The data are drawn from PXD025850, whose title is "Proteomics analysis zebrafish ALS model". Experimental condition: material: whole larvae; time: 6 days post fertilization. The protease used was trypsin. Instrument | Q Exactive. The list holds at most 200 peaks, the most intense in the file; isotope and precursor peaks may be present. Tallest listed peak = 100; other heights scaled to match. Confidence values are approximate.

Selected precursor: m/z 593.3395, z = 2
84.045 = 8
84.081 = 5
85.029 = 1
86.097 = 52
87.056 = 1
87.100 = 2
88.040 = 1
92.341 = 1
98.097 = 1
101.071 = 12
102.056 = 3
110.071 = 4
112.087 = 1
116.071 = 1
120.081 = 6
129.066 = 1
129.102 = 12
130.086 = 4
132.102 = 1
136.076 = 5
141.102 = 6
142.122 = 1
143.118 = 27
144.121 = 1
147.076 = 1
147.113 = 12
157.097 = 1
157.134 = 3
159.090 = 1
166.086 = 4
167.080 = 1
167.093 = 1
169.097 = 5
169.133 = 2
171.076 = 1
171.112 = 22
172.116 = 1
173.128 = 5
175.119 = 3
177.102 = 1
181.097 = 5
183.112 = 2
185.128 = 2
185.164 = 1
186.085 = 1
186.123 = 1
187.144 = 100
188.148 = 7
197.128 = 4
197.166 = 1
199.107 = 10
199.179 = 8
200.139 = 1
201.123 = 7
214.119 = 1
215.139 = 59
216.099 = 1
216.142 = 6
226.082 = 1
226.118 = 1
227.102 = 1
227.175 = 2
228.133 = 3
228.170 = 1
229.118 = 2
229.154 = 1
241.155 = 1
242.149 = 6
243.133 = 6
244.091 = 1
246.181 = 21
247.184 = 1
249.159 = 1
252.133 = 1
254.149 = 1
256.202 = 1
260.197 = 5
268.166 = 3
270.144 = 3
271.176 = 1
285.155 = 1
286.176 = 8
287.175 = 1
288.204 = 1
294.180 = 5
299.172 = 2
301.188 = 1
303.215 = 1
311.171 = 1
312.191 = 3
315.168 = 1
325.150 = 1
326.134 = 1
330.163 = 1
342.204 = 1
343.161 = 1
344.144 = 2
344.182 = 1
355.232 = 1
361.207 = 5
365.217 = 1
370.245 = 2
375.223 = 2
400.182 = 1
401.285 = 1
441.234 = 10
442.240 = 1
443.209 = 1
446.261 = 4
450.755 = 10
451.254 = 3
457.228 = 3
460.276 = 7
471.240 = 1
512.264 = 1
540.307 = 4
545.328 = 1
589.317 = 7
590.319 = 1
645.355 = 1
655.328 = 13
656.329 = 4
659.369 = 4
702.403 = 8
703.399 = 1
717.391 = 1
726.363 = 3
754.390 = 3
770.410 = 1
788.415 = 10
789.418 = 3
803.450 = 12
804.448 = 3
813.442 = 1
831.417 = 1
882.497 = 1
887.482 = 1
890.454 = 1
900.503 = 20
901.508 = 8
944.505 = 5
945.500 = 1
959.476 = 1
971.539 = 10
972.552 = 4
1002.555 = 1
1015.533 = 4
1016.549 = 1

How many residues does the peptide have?
11 residues.

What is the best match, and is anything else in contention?
TLAPTIEVDVK
Estimated confidence: very high
Lower-ranked matches: -

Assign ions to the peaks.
[(84.045, "immonium E-H2O"), (84.081, "immonium K-NH3"), (86.097, "immonium L/I"), (87.100, "immonium L/I+i"), (88.040, "immonium D"), (102.056, "immonium E"), (129.102, "y1-H2O"), (130.086, "y1-NH3"), (141.102, "int. AP-CO"), (147.113, "y1"), (157.134, "int. LA-CO"), (169.097, "int. AP"), (171.112, "int. PT-CO"), (172.116, "int. PT-CO+i"), (181.097, "int. PT-H2O"), (185.128, "int. LA"), (187.144, "a2"), (188.148, "a2+i"), (197.128, "b2-H2O"), (199.107, "int. PT"), (201.123, "int. EV-CO"), (215.139, "b2"), (216.142, "b2+i"), (228.170, "y2-H2O"), (229.118, "int. EV"), (229.154, "y2-NH3"), (243.133, "int. IE"), (246.181, "y2"), (247.184, "y2+i"), (252.133, "int. APT-H2O"), (268.166, "b3-H2O"), (270.144, "int. APT"), (286.176, "b3"), (294.180, "int. PTI-H2O"), (312.191, "int. PTI"), (326.134, "int. EVD-H2O"), (342.204, "int. IEV"), (344.144, "int. EVD"), (344.182, "y3-NH3"), (361.207, "y3"), (365.217, "b4-H2O"), (441.234, "int. PTIE"), (442.240, "int. PTIE+i"), (450.755, "y8^2"), (451.254, "y8^2+i"), (457.228, "int. IEVD"), (460.276, "y4"), (589.317, "y5"), (590.319, "y5+i"), (655.328, "int. PTIEVD"), (656.329, "int. PTIEVD+i"), (702.403, "y6"), (803.450, "y7"), (804.448, "y7+i"), (882.497, "y8-H2O"), (900.503, "y8"), (901.508, "y8+i"), (971.539, "y9")]

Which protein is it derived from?
Titin isoform X1 (ttn.1, A0AC58GHJ4), residues 11784 to 11794.